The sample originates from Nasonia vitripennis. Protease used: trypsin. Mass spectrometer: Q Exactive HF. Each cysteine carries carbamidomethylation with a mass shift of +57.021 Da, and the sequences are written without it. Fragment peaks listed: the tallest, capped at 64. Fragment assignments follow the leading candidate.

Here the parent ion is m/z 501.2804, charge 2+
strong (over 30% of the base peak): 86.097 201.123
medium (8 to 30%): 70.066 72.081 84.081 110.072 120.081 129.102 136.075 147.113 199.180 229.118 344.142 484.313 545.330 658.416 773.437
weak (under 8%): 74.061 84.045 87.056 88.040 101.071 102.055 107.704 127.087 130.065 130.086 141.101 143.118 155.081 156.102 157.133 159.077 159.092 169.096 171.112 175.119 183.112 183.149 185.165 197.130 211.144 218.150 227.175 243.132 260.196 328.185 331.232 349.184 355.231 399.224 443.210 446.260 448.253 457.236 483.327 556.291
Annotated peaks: 72.081 -> immonium V; 84.081 -> immonium K-NH3; 86.097 -> immonium L/I; 88.040 -> a1; 129.102 -> y1-H2O; 130.086 -> y1-NH3; 147.113 -> y1; 201.123 -> a2; 218.150 -> y2; 229.118 -> b2; 328.185 -> int(DLV); 331.232 -> y3; 344.142 -> b3; 399.224 -> int(VDLA); 443.210 -> int(DLVD); 446.260 -> y4; 457.236 -> b4; 545.330 -> y5; 556.291 -> b5; 658.416 -> y6; 773.437 -> y7
Best candidate: DLDLVDLAK (confidence 99%)
Bond coverage: 7 of 8
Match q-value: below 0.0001
Observed mass: 1000.546 Da